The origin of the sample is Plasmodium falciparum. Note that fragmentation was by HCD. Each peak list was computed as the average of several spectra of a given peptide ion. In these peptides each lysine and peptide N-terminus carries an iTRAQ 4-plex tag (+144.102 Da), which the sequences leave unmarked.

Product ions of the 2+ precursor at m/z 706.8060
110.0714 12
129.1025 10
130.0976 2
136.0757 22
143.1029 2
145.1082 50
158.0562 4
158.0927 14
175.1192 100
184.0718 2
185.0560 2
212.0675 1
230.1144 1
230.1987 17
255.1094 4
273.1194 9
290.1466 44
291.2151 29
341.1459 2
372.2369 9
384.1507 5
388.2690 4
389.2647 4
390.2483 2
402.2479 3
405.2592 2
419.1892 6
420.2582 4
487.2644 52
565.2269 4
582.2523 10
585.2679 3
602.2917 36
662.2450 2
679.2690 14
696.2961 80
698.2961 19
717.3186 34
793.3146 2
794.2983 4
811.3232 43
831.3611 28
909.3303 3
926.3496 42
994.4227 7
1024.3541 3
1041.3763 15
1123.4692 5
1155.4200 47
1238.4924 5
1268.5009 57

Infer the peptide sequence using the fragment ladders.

Precursor: m/z 706.8060; charge: 2+; neutral mass: 1411.597 Da.

The y-ion series, read from the C-terminus, with a start of 19.018 (water plus a proton):
y1 175.1192: +156.1014 = R
y2 290.1466: +115.0274 = D
y3 419.1892: +129.0426 = E
y4 582.2523: +163.0631 = Y
y5 696.2961: +114.0438 = N
y6 811.3232: +115.0271 = D
y7 926.3496: +115.0264 = D
y8 1041.3763: +115.0267 = D
y9 1155.4200: +114.0437 = N
Gap between the last y ion and the whole peptide (MH+): 257.18 = L/I with the terminal +144.10

b ions read from the N-terminal end; the starting point is a proton (1.007):
b2 372.2369: +371.2296 = perhaps A + R, or L/I + N, or Q + V, after taking off the terminal +144.10 (order unknown)
b3 487.2644: +115.0275 = D
b4 602.2917: +115.0273 = D
b5 717.3186: +115.0269 = D
b6 831.3611: +114.0425 = N
b7 994.4227: +163.0616 = Y
b8 1123.4692: +129.0465 = E
b9 1238.4924: +115.0232 = D
Difference between MH+ less water and the last b ion: 156.10 = R

The assignment is LNDDDNYEDR, and calculation gives its mass as 1411.597 Da. Note that the steps do not separate L from I.

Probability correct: 99%
Assigned peaks: [(136.08, "imm. Y"), (145.11, "cleaved tag"), (158.09, "y1-17"), (175.12, "y1"), (230.20, "a1"), (273.12, "y2-17"), (290.15, "y2"), (372.24, "b2"), (419.19, "y3"), (487.26, "b3"), (565.23, "y4-17"), (582.25, "y4"), (585.27, "b4-17"), (602.29, "b4"), (679.27, "y5-17"), (696.30, "y5"), (698.30, "prec-17^2+"), (717.32, "b5"), (793.31, "y6-18"), (794.30, "y6-17"), (811.32, "y6"), (831.36, "b6"), (909.33, "y7-17"), (926.35, "y7"), (994.42, "b7"), (1024.35, "y8-17"), (1041.38, "y8"), (1123.47, "b8"), (1155.42, "y9"), (1238.49, "b9")]